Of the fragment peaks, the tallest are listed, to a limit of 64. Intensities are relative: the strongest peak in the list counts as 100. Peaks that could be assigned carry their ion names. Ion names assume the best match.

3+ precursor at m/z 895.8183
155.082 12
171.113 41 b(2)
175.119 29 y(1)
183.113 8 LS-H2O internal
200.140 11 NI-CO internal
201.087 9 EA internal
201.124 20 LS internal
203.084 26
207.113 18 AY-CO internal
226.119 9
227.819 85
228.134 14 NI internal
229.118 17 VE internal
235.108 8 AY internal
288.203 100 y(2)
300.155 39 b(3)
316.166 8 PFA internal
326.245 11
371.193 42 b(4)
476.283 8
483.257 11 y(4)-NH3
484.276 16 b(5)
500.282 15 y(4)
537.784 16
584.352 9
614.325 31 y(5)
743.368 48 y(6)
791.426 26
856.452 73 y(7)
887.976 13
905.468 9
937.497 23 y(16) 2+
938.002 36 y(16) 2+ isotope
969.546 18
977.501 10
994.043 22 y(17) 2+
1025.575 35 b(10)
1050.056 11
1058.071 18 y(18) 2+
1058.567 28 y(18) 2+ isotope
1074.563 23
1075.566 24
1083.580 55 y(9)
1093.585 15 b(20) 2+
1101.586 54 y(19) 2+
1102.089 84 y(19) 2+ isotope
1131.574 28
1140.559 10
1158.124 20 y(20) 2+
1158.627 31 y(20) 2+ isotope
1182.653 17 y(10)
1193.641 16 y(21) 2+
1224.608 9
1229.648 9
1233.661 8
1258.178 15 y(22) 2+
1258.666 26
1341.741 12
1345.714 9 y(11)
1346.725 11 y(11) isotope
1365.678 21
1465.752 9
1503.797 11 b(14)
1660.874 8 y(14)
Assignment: AVEALSQIGRPFAYVNILENPDIR
Reliability: almost certain, 99%
Lower-ranked matches: n/a
Mods: none
Chemical formula: C121H193N33O36
Share of listed intensity explained: 71%
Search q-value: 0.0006
Order taken from the database: A1-V2, G9-R10, P11-A13, N16-I17, P21-D22

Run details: Digestion enzyme: trypsin. Mass spectrometer: Orbitrap Exploris 240.